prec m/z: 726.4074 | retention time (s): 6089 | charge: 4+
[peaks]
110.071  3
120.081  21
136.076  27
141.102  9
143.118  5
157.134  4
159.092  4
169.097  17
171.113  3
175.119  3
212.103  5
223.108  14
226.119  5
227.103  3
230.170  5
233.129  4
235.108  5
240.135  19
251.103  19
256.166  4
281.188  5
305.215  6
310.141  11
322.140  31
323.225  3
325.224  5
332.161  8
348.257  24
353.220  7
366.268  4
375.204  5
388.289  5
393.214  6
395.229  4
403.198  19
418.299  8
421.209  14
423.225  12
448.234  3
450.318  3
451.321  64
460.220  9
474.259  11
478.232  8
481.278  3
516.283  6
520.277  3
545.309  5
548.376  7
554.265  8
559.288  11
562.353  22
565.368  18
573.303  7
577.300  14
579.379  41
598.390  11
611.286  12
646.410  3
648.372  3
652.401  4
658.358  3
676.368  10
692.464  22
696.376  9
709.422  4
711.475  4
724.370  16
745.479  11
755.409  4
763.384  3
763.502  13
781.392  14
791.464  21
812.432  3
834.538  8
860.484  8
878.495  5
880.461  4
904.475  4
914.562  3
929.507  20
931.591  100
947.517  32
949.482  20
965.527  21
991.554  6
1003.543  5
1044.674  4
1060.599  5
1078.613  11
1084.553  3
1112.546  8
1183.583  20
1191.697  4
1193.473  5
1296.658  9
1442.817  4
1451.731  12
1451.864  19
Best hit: SYAVVGVPPDIMGIGPAYAIPAALQK(+304.21) (high, 99%)
Error: +0.2 ppm
Matched intensity: 54%
Precursor neutral mass: 2901.600 Da
Peak assignments:
- 136.076: imm Y
- 141.102: int(PA-CO)
- 143.118: int(AV-CO)
- 169.097: int(PA)
- 171.113: int(AV)
- 223.108: a(2)
- 226.119: int(GPA)
- 235.108: int(YA)
- 240.135: int(PAA)
- 251.103: b(2)
- 256.166: int(VVG)
- 305.215: intact tag
- 310.141: int(PPD)
- 322.140: b(3)
- 332.161: int(PAY)
- 353.220: int(VGVP)
- 393.214: a(4)
- 403.198: b(4)-H2O
- 421.209: b(4)
- 423.225: int(PPDI)
- 451.321: y(1)
- 481.278: int(PAALQ)
- 516.283: int(PAYAI)
- 520.277: b(5)
- 554.265: int(PPDIM)
- 559.288: b(6)-H2O
- 562.353: y(2)-NH3
- 577.300: b(6)
- 579.379: y(2)
- 611.286: int(PPDIMG)
- 648.372: a(7)
- 658.358: b(7)-H2O
- 676.368: b(7)
- 692.464: y(3)
- 755.409: b(8)-H2O
- 763.502: y(4)
- 834.538: y(5)
- 914.562: y(6)-NH3
- 931.591: y(6)
- 1044.674: y(7)

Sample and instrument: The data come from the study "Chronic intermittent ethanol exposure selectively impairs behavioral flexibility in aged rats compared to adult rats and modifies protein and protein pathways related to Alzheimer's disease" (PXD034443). Species sampled: Rattus norvegicus. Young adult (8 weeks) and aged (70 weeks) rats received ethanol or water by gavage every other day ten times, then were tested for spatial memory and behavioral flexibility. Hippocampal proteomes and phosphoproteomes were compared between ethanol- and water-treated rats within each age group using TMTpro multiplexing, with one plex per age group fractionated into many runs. The protease here was trypsin. The spectra were recorded on Q Exactive HF.